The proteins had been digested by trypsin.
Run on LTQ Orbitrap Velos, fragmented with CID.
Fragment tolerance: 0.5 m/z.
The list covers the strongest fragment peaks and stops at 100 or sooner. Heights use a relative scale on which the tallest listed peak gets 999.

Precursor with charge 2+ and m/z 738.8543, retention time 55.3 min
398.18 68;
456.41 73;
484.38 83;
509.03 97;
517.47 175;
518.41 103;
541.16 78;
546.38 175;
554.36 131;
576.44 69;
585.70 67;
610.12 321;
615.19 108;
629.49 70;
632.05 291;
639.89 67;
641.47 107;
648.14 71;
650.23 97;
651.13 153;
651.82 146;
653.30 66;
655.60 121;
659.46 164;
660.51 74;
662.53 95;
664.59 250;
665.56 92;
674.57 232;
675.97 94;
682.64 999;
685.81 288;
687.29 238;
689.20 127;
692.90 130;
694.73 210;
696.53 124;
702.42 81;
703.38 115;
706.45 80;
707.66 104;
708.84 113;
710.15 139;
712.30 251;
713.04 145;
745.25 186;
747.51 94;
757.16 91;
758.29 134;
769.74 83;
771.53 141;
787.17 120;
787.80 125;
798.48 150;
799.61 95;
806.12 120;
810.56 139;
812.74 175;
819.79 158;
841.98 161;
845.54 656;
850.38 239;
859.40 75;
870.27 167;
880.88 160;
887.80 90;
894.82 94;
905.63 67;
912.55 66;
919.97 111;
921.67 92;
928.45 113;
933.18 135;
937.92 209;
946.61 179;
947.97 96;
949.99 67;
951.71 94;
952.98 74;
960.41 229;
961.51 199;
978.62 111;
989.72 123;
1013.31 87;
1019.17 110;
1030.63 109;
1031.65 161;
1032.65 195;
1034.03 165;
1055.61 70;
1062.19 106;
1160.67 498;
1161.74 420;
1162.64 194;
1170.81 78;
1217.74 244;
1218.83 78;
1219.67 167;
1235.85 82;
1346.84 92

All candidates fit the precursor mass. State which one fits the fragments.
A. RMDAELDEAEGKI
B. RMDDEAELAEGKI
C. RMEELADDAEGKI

RMEELADDAEGKI, labeled C. Matched b and y fragment ions: 6 for A, 7 for B and 10 for C.

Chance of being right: 0.99
Fragment matches: 517.47 y5, 747.51 y7, 546.38 b4, 659.46 b5, 845.54 b7, 1031.65 b9, 1160.67 b10, 1217.74 b11, 641.47 b5-H2O, 660.51 b5 13C, 1161.74 b10 13C, 1218.83 b11 13C